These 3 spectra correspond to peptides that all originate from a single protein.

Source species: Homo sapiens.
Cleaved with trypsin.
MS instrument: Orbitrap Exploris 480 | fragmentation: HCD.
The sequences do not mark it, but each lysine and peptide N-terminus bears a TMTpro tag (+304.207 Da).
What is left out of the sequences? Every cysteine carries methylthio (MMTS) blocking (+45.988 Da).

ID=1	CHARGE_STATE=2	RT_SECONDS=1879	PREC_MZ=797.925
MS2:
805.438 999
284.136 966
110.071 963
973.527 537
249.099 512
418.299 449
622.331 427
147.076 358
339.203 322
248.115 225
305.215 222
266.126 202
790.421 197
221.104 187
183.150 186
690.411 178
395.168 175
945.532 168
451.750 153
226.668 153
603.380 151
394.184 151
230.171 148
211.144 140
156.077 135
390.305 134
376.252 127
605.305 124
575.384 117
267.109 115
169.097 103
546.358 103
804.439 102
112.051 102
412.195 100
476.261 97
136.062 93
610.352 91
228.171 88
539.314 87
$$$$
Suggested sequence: LGQSDPAPLQHQ, probability 0.99
Peak identities: imm H 110.071, y1 147.076, PA internal 169.097, PL-CO internal 183.150, PL internal 211.144, y2-H2O 266.126, y2-NH3 267.109, y2 284.136, intact tag 305.215, PLQ internal 339.203, a1 390.305, y3-H2O 394.184, y3-NH3 395.168, y3 412.195, b1 418.299, PLQH internal 476.261, a3 575.384, b3 603.380, y5-NH3 605.305, y5 622.331, b4 690.411, y7 790.421, b5 805.438, a7 945.532, b7 973.527

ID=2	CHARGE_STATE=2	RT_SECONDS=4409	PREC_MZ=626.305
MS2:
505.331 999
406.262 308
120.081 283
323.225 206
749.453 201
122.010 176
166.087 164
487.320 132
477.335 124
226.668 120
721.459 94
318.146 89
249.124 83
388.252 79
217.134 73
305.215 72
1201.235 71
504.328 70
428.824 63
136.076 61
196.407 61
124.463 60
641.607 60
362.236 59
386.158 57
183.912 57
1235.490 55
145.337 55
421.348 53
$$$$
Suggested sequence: TVPFCSTF, probability 0.98
Peak identities: imm F 120.081, y1 166.087, y2-H2O 249.124, intact tag 305.215, b1 406.262, a2 477.335, b2-H2O 487.320, b2 505.331, a4 721.459, b4 749.453

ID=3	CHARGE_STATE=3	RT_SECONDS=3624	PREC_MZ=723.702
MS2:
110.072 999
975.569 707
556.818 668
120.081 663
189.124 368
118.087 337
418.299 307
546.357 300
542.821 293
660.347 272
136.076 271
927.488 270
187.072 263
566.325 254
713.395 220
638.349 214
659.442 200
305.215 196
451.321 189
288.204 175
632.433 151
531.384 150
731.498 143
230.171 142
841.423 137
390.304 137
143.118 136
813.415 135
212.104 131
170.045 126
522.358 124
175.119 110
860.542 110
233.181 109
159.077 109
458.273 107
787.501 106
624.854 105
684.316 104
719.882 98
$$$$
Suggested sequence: ILTVEDHYYEGGIGEAV, probability 0.99
Peak identities: imm H 110.072, y1 118.087, imm Y 136.076, EG-CO internal 159.077, EG internal 187.072, y2 189.124, intact tag 305.215, a1 390.304, b1 418.299, b2 531.384, b7(2+) 556.818, b3 632.433, b8(2+) 638.349, b9(2+) 719.882, b4 731.498, b12(2+) 841.423, b5 860.542, b6 975.569

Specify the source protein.
Transketolase (TKT, P29401).

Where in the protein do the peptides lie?
LGQSDPAPLQHQ (187-198), TVPFCSTF (382-389), ILTVEDHYYEGGIGEAV (556-572).

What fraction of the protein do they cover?
Of the 623 residues in the protein, the peptides cover 37, or 6%.